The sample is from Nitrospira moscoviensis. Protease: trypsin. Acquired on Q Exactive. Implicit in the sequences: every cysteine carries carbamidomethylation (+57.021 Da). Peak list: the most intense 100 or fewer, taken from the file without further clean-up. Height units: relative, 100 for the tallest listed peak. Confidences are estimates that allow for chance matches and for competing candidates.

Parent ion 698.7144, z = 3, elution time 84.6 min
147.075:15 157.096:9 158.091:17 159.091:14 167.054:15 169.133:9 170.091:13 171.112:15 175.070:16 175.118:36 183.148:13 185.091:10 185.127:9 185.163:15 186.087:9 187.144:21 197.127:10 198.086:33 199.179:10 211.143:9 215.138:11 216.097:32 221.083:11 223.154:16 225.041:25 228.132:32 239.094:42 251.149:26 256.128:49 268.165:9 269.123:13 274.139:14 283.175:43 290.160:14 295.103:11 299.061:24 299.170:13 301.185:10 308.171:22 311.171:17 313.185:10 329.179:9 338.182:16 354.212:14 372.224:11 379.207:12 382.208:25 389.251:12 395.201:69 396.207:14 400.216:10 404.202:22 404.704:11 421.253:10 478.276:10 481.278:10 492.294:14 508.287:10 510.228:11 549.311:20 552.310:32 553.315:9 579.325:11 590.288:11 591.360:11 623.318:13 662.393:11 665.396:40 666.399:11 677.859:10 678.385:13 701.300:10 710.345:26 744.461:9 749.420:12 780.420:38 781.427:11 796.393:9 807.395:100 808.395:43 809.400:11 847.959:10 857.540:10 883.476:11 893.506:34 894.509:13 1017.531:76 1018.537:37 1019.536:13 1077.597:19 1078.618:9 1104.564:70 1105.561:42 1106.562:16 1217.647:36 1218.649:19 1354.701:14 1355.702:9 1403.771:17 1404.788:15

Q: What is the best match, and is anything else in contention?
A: GGTLAVAGIHLSPIPSLDYGR
ID confidence: 99%

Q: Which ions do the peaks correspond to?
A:
158.091 → y1-NH3
175.118 → y1
198.086 → b3-H2O
216.097 → b3
228.132 → internal VAG
299.170 → internal AVAG
301.185 → a4
308.171 → internal GIH
311.171 → b4-H2O
329.179 → b4
338.182 → internal HLS
372.224 → a5
379.207 → internal AGIH
382.208 → b5-H2O
395.201 → y3
396.207 → y3 iso1
400.216 → b5
404.202 → y7++
404.704 → y7++ iso1
421.253 → internal GIHL
481.278 → b6-H2O
510.228 → y4
552.310 → b7-H2O
553.315 → b7-H2O iso1
623.318 → y5
677.859 → y12++
710.345 → y6
807.395 → y7
808.395 → y7 iso1
809.400 → y7 iso2
847.959 → y16++
883.476 → y17++
1017.531 → y9
1018.537 → y9 iso1
1019.536 → y9 iso2
1077.597 → b12
1104.564 → y10
1105.561 → y10 iso1
1106.562 → y10 iso2
1217.647 → y11
1218.649 → y11 iso1
1354.701 → y12
1355.702 → y12 iso1